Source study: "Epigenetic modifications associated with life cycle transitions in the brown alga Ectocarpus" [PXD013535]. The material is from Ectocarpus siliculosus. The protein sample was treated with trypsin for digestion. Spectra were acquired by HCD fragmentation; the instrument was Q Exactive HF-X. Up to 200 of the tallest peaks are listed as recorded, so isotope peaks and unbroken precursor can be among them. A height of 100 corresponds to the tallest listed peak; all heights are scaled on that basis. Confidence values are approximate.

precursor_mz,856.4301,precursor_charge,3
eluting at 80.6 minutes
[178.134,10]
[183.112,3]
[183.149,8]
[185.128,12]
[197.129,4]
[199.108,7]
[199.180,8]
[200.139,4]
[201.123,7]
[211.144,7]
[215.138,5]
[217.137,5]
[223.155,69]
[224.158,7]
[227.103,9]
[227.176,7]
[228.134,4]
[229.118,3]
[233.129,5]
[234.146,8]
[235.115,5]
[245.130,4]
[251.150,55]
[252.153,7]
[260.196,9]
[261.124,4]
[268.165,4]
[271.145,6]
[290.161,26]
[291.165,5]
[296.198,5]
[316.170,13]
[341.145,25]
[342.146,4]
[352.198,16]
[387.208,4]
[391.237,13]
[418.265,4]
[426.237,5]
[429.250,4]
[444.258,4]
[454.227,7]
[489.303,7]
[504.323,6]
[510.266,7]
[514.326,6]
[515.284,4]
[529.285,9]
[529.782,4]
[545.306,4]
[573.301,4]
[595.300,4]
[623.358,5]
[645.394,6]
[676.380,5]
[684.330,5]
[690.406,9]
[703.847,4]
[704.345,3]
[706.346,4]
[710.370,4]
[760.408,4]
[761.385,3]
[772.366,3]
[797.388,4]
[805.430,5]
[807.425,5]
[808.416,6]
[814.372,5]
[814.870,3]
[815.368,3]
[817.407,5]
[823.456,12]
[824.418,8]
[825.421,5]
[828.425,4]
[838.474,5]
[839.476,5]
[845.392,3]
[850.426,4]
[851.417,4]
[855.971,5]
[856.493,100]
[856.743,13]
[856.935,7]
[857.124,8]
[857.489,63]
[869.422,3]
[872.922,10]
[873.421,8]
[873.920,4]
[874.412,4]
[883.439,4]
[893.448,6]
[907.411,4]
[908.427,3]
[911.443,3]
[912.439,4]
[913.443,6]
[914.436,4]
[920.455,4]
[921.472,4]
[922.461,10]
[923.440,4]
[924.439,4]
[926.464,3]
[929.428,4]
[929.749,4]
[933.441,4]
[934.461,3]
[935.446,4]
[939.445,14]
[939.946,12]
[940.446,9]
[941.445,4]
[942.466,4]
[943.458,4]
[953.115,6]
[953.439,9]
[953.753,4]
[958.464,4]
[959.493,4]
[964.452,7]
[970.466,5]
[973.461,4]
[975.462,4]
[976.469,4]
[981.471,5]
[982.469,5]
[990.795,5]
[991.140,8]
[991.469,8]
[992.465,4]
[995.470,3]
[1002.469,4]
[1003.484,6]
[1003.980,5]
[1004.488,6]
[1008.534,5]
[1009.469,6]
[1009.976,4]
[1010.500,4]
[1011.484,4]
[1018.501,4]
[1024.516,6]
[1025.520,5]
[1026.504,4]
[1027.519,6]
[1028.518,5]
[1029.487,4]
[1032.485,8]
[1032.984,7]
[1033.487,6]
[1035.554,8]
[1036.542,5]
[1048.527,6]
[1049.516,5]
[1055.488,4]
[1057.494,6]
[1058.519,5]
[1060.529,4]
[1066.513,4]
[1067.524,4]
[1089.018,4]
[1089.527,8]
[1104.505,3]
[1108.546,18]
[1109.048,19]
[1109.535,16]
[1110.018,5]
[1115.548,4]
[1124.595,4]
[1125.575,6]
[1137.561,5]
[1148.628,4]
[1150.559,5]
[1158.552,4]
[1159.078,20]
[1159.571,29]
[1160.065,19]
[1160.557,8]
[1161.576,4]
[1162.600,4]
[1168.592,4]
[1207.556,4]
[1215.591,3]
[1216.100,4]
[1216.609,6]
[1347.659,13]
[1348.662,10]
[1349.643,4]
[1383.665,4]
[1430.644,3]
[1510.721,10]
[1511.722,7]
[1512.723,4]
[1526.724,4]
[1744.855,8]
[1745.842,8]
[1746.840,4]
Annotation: int PL-CO 183.149, int IT-H2O 197.129, int TP 199.108, int IN-CO 200.139, int PL 211.144, int IT 215.138, a2 223.155, a2 13C 224.158, int IN 228.134, int FP 245.130, b2 251.150, b2 13C 252.153, y2 260.196, int PLG 268.165, b3 352.198, y3 391.237, y4 504.323, b10^2+ 529.285, b10^2+ 13C 529.782, b7 676.380, y5 690.406, b13^2+ 703.847, b13^2+ 13C 704.345, y6 805.430, b15-H2O^2+ 808.416, b15^2+ 817.407, b8 823.456, precursor-H2O^3+ 850.426, y14^2+ 872.922, y14^2+ 13C 873.421, y14^2+ 13C2 873.920, y7 934.461, b17^2+ 939.445, b17^2+ 13C 939.946, b17^2+ 13C2 940.446, y17^2+ 1003.484, y17^2+ 13C 1003.980, y17^2+ 13C2 1004.488, b18^2+ 1032.485, b18^2+ 13C 1032.984, b18^2+ 13C2 1033.487, y8 1048.527, b19^2+ 1089.018, b19^2+ 13C 1089.527, y19^2+ 1108.546, y19^2+ 13C 1109.048, y20-NH3^2+ 1150.559, y20^2+ 1159.078, y20^2+ 13C 1159.571, y20^2+ 13C2 1160.065, y20^2+ 13C3 1160.557, y9 1161.576, y21^2+ 1215.591, y21^2+ 13C 1216.100, y21^2+ 13C2 1216.609, y11 1347.659, y11 13C 1348.662, y12 1510.721, y12 13C 1511.722, y12 13C2 1512.723, y14 1744.855
Call: HITPLGGFPHYGEINEDWLMLK (99%)
Chemical formula: C120H175N29O32S
Error: +0.2 ppm
Share of listed intensity explained: 40%
Cleavages seen: 16 of 21
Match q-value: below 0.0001
Protein match: Ribosomal protein L3 (Esi_0110_0046, D7FHR5)